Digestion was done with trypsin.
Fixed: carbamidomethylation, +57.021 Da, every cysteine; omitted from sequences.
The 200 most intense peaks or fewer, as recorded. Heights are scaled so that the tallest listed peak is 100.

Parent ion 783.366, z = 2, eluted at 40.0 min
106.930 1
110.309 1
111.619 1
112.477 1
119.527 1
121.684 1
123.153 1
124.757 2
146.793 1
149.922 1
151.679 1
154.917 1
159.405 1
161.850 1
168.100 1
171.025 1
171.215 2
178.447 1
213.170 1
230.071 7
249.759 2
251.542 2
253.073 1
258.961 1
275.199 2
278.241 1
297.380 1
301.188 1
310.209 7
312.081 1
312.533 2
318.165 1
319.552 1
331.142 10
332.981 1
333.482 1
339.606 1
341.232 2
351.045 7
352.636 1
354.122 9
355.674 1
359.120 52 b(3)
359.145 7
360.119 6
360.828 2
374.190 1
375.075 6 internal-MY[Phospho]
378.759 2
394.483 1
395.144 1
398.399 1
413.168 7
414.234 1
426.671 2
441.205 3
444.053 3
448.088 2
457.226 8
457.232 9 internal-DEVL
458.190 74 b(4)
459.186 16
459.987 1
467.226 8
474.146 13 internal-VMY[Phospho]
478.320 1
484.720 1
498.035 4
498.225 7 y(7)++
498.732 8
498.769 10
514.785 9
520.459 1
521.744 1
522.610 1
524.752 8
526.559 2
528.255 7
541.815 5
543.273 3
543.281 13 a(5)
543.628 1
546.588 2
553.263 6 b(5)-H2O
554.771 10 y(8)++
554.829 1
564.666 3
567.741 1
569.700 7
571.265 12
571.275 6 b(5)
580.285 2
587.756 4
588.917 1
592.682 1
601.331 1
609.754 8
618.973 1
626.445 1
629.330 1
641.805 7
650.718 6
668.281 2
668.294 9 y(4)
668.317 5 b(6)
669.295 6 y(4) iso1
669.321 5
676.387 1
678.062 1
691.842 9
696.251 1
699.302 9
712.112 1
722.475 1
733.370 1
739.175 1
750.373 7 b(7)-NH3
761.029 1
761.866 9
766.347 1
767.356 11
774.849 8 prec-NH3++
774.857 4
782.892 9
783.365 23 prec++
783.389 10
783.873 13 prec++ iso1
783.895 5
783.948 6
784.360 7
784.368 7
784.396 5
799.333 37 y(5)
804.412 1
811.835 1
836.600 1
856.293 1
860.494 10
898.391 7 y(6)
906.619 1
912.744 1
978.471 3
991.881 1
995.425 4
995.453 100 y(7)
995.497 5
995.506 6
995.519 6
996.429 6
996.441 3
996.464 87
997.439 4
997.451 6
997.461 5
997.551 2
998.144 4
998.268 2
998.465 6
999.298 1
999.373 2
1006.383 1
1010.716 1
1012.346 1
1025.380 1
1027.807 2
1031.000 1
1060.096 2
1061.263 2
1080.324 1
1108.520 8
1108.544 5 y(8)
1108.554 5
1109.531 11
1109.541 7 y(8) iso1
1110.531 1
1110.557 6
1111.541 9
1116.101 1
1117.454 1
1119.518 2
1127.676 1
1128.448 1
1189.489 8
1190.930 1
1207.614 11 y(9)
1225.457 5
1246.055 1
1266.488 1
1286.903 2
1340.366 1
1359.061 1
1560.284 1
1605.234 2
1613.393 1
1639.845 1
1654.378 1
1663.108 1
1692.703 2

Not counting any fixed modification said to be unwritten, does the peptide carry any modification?
Yes, the peptide has phosphorylation on Y9.

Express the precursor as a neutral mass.
1564.717 Da = 2 × (m/z − 1.00728).

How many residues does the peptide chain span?
12 residues long.

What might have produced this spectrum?
NDEVLPVMY[Phospho]IHR
Conf.: very high, 99%
Runners-up: none